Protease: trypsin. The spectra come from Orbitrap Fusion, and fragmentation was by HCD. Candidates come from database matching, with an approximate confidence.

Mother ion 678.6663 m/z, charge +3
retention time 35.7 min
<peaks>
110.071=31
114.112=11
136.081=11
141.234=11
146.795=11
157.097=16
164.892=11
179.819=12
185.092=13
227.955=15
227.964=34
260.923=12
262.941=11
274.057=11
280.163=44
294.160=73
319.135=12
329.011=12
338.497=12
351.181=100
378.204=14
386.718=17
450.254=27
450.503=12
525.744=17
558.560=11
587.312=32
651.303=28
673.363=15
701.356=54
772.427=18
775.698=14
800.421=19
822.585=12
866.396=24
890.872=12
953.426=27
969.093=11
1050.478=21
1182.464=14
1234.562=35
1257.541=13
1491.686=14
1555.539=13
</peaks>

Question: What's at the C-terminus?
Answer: R (arginine).

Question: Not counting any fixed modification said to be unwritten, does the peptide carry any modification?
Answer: Yes, modified as follows: a TMT 6/10/11-plex tag on the N-terminus.

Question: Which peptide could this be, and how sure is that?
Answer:
1. [TMT6plex]-YGHNVPSPSSQSSSSQR (99%)

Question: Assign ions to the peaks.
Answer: 110.071 (immonium H), 157.097 (int(PS-28)), 185.092 (int(PS)), 294.160 (b3^2+), 351.181 (b4^2+), 450.254 (b2), 525.744 (y10^2+), 587.312 (b3), 651.303 (y6), 673.363 (a4), 701.356 (b4), 772.427 (a5), 800.421 (b5), 866.396 (y8), 953.426 (y9), 1050.478 (y10), 1234.562 (y12)

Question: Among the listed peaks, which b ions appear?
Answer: b2, b3, b4 and b5.

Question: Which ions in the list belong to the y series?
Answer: y6, y8, y9, y10 and y12.

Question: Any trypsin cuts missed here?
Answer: No site was missed.